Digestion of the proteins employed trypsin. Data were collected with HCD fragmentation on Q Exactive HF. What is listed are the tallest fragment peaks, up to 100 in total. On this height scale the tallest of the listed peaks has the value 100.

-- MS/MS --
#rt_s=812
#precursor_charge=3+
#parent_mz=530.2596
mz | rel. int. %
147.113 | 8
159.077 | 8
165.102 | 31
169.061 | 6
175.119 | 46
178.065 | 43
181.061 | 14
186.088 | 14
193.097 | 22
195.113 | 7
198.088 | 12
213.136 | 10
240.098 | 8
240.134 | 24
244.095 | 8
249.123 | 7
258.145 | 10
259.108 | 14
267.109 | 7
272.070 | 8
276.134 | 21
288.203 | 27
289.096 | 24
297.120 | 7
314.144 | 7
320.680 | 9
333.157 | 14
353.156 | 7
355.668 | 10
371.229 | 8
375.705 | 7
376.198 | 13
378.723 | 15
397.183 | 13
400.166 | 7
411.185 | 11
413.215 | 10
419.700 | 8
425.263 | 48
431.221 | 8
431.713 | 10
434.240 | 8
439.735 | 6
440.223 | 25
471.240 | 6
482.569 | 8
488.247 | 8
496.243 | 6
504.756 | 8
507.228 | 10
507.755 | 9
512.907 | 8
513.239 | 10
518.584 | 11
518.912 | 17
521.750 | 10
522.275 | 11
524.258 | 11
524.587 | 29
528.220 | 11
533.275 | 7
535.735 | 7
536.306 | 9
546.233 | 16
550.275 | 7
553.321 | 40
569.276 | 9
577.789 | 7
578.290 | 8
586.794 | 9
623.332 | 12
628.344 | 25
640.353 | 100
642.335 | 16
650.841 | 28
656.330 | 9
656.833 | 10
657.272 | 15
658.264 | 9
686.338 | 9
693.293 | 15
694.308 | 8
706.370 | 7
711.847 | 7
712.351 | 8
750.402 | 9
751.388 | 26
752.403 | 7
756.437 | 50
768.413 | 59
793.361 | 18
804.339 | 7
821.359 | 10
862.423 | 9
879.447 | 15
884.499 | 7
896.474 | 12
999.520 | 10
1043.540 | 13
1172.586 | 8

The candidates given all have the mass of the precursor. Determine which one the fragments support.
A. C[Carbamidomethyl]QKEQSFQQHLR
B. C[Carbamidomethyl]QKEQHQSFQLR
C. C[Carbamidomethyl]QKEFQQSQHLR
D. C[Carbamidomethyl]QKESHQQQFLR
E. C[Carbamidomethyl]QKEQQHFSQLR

Selected: C, C[Carbamidomethyl]QKEFQQSQHLR.

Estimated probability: 99%
Fragment matches:
mz,ion
175.119,y1+
288.203,y2+
425.263,y3+
213.136,y3++
553.321,y4+
640.353,y5+
320.680,y5++
768.413,y6+
896.474,y7+
1043.540,y8+
522.275,y8++
1172.586,y9+
586.794,y9++
650.841,y10++
289.096,b2+
546.233,b4+
821.359,b6+
411.185,b6++
623.332,y5-NH3+
750.402,y6-H2O+
751.388,y6-NH3+
375.705,y6-H2O++
376.198,y6-NH3++
879.447,y7-NH3+
439.735,y7-H2O++
440.223,y7-NH3++
577.789,y9-H2O++
642.335,y10-NH3++
272.070,b2-NH3+
400.166,b3-NH3+
528.220,b4-H2O+
804.339,b6-NH3+
524.258,precursor-H2O+++
524.587,precursor-NH3+++
240.134,KE-H2O internal
258.145,KE internal
276.134,FQ internal
353.156,SQH internal
533.275,QKEF internal
578.290,y9-H2O++ 13C